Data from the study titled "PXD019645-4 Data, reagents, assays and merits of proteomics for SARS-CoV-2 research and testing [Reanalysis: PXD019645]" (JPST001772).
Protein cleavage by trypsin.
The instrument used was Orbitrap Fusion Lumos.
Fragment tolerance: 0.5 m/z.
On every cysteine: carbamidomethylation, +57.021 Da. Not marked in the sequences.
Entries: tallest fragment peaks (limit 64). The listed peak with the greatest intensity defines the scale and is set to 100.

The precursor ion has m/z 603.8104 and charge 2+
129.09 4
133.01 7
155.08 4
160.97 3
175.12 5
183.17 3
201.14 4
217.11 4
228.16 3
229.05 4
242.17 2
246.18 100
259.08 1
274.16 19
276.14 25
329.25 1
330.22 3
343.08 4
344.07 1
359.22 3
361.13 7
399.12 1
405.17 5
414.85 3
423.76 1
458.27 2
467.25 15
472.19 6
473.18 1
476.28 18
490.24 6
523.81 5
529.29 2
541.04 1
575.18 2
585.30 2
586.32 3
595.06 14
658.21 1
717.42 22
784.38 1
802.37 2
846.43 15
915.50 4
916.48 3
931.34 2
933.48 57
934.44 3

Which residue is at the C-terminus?
That is arginine (R).

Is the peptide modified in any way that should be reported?
No, none to report.

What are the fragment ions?
- a1, 133.01
- y1, 175.12
- a2, 246.18
- b2, 274.16
- y2, 276.14
- b3-H2O, 343.08
- y6^2, 359.22
- b3, 361.13
- y3, 405.17
- y8^2, 467.25
- b4-H2O, 472.19
- b4-H2O isotope, 473.18
- y4, 476.28
- b4, 490.24
- y9^2, 523.81
- b5-H2O, 585.30
- y5-H2O, 586.32
- prec-H2O^2, 595.06
- y6, 717.42
- b7-H2O, 784.38
- b7, 802.37
- y7, 846.43
- y8-H2O, 915.50
- b8, 931.34
- y8, 933.48
- y8 isotope, 934.44

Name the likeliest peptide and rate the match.
  CISELKAETR	99%